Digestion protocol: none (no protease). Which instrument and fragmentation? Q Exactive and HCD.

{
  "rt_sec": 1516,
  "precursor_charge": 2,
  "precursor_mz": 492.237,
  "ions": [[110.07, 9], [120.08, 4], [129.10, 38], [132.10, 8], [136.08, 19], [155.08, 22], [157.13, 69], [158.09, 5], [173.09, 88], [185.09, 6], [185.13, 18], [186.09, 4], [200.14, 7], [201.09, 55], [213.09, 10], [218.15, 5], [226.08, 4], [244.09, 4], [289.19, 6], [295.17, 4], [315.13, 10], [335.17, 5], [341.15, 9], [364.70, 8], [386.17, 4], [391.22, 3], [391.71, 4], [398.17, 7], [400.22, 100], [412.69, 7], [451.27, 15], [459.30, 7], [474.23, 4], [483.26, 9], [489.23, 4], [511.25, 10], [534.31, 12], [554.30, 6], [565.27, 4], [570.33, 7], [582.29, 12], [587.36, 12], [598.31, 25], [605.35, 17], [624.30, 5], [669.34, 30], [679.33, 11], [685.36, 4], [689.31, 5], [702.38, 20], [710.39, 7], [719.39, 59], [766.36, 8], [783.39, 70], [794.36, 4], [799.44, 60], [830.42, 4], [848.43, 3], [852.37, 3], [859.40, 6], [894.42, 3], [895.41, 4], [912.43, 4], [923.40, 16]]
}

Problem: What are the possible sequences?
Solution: AENAM(ox)RYI, confident, 99%

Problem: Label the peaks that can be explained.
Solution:
132.10	y1
136.08	imm Y
173.09	a2
201.09	b2
295.17	y2
315.13	b3
335.17	y5(2+)
386.17	b4
451.27	y3
489.23	int(NAM(ox)R)
534.31	y4-CH4SO
598.31	y4
605.35	y5-CH4SO
669.34	y5
689.31	b6
719.39	y6-CH4SO
766.36	y6-NH3
783.39	y6
848.43	y7-CH4SO
852.37	b7
894.42	y7-H2O
895.41	y7-NH3
912.43	y7

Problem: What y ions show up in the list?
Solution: y1, y2, y3, y4, y5, y6 and y7.